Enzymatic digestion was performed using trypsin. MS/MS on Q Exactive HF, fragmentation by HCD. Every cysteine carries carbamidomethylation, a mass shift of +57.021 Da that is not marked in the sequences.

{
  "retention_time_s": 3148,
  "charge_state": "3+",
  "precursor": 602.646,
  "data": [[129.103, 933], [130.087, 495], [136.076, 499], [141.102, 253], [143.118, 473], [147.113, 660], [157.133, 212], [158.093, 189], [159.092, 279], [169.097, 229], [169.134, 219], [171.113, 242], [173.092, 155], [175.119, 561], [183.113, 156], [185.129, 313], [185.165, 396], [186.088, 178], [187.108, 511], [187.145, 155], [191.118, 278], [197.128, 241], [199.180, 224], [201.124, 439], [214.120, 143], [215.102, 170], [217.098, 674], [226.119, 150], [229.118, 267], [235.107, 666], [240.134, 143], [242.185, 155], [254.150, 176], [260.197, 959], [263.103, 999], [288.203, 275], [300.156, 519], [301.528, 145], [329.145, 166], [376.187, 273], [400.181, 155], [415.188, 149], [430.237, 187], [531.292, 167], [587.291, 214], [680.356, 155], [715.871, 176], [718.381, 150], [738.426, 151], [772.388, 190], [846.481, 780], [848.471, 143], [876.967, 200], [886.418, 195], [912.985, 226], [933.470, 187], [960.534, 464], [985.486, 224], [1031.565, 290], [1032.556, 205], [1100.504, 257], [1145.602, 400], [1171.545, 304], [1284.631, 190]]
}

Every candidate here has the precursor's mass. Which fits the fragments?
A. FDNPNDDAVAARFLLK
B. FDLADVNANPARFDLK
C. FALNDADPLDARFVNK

FDLADVNANPARFDLK (B).

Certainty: almost certain, 99%
Explained peaks: y1+ 147.113; y2+ 260.197; y7+ 846.481; y8+ 960.534; y9+ 1031.565; y10+ 1145.602; y12++ 680.356; y13++ 715.871; b2+ 263.103; b3+ 376.187; b12+ 1284.631; y1-H2O+ 129.103; y1-NH3+ 130.087; y2-H2O+ 242.185; a2+ 235.107; internal DLA 300.156; internal DVN 329.145; internal ADVN 400.181; internal PARFD 587.291